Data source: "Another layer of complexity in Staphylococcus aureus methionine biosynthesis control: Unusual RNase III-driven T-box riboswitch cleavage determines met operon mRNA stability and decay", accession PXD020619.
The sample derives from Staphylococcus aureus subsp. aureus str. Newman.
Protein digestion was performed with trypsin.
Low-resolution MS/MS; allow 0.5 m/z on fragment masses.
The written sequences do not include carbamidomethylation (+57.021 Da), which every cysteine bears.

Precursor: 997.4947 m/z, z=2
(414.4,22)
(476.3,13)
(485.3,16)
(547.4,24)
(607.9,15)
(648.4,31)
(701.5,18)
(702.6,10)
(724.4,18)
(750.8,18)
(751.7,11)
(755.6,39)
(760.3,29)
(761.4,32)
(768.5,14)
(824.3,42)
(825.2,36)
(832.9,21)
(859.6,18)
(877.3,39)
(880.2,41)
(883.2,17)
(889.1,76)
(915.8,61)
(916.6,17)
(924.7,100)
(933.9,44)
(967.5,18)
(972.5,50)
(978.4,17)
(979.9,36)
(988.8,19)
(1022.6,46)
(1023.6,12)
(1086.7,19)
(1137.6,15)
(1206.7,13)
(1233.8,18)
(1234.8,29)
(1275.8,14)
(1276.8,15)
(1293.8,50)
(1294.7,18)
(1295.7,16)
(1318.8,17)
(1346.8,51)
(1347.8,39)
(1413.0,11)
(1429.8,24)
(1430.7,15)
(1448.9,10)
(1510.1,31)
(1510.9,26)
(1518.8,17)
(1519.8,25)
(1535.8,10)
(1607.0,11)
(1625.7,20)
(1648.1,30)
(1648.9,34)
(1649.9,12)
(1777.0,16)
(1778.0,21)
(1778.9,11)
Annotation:
476.3  y4
485.3  b4
547.4  y5
648.4  y6
701.5  b6
702.6  b6+i
755.6  y13^2
761.4  y7
877.3  y15^2
889.1  b15^2
924.7  b16^2
972.5  b8
988.8  prec-H2O^2
1022.6  y9
1023.6  y9+i
1086.7  b9
1137.6  y10
1233.8  b10
1275.8  y11-H2O
1276.8  y11-NH3
1293.8  y11
1294.7  y11+i
1318.8  a11
1346.8  b11
1347.8  b11+i
1429.8  b12-H2O
1430.7  b12-H2O+i
1518.8  b13
1777.0  b15
1778.0  b15+i
ID: IQKDTDRDNFLTAEEAK (confidence 99%)
PTMs: none | Chemical formula: C84H136N24O32 | Share of listed intensity explained: 53% | Bonds covered: 12 of 16 | Organism: Staphylococcus aureus | Precursor neutral mass: 1992.975 Da | Order taken from the database: I1-Q2, K3-D4, T5-D6